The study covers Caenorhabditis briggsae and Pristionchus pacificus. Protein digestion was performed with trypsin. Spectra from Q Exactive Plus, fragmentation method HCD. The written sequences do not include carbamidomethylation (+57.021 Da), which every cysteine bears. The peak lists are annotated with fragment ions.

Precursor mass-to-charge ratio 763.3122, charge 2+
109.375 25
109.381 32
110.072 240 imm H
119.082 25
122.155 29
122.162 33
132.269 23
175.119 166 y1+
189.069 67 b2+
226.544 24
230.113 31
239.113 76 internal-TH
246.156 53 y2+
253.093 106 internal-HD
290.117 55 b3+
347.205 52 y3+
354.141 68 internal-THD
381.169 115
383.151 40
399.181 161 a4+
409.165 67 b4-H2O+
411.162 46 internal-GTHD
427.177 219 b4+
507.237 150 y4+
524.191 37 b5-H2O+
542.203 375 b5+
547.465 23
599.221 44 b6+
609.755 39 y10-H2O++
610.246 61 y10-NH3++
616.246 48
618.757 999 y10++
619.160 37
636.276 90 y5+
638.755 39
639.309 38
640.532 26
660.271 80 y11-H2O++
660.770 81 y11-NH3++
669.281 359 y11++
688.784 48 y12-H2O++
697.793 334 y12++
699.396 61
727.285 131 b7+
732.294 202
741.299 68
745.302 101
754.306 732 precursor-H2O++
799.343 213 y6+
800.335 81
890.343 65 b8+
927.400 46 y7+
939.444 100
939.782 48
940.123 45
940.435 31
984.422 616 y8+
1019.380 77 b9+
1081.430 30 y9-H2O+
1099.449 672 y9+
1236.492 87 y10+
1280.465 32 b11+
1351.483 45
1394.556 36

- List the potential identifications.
  1. MGTHDGQYECTAR - confident, 99%

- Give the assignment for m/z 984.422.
  The ion observed at m/z 984.422 is y8+. It represents the last 8 residues (GQYECTAR), charge 1+.

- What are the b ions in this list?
  b2, b3, b4, b5, b6, b7, b8, b9 and b11.

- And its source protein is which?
  Basement membrane-specific heparan sulfate proteoglycan core protein (WBGene00099475, A0A8R1YA67, Pristionchus pacificus), residues 2216 to 2228.